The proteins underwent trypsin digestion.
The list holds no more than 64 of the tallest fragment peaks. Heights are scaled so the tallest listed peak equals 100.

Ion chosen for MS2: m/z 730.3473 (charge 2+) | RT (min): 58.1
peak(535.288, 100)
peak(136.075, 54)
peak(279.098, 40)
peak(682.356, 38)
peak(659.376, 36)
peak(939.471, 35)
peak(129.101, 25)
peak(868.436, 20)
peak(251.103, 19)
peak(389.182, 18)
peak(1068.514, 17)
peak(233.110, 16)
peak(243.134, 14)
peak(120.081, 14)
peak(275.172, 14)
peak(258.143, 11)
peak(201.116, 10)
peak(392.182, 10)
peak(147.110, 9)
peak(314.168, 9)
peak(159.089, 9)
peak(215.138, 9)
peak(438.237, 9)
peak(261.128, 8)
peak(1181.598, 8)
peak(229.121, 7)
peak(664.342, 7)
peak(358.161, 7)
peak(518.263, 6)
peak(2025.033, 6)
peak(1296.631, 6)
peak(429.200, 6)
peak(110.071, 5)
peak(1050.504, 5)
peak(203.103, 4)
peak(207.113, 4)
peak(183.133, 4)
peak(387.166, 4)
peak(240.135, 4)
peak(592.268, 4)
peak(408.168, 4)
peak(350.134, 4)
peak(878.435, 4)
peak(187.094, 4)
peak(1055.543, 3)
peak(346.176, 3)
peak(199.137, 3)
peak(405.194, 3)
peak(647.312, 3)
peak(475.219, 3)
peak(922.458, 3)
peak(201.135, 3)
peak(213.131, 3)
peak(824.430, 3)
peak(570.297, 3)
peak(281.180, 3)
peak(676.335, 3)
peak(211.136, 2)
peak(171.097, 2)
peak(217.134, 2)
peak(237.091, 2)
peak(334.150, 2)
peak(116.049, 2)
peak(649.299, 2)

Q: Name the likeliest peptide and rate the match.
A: YDLEAWFPYQK (near certain)

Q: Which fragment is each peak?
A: 535.288 (y4), 136.075 (Imm-Y), 279.098 (b2), 682.356 (y5), 939.471 (y7), 129.101 (y1-H2O), 868.436 (y6), 251.103 (a2), 389.182 (internal PYQ), 1068.514 (y8), 243.134 (internal LE), 120.081 (Imm-F), 275.172 (y2), 258.143 (y2-NH3), 392.182 (b3), 147.110 (y1), 215.138 (internal LE-CO), 438.237 (y3), 1181.598 (y9), 358.161 (internal DLE), 518.263 (y4-NH3), 1296.631 (y10), 429.200 (internal DLEA), 1050.504 (y8-H2O), 387.166 (internal EAW), 592.268 (b5), 405.194 (internal AWF), 922.458 (y7-NH3)

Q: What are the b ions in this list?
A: b2, b3 and b5.

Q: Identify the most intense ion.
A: That peak, m/z 535.288, is y4: the last 4 residues (PYQK), charge 1+.

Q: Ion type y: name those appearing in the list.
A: y1, y2, y3, y4, y5, y6, y7, y8, y9 and y10.

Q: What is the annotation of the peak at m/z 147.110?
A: Peak m/z 147.110 -> y1: the last residue (K), charge 1+.